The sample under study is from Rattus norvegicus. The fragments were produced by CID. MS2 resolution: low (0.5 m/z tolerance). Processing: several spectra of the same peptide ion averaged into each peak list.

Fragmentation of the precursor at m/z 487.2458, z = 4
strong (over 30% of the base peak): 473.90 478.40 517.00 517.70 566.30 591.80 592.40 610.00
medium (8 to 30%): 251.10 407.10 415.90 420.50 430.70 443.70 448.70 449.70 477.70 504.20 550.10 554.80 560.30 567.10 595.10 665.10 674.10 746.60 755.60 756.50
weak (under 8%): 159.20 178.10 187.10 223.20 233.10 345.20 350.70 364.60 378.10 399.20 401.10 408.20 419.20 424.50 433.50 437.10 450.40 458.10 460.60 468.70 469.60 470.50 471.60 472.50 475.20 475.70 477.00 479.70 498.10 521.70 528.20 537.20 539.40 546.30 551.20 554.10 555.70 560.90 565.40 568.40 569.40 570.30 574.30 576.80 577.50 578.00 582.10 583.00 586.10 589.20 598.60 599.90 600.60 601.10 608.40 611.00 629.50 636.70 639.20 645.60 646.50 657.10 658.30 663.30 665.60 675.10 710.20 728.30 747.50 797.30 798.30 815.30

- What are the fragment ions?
  415.90 y6^2; 517.00 y8^2 +SD; 610.00 y10^2 +SV; 407.10 y10^3; 430.70 y11^3 +A; 674.10 y12^2 +G; 449.70 y12^3; 755.60 y13^2 +Y; 504.20 y13^3; 595.10 y16^3 +SSV; 251.10 b2 +YS; 728.30 b7; 815.30 b8 +S; 746.60 y13-H2O^2; 448.70 b9-H2O^2; 566.30 y9^2 or y15^3

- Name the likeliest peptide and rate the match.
  YSSVYGASVSDEELKRR, probability 99%

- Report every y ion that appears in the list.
  y6, y8, y10, y11, y12, y13 and y16.

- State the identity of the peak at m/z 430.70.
  The ion at m/z 430.70 is y11^3, corresponding to the last 11 residues (ASVSDEELKRR), charge 3+.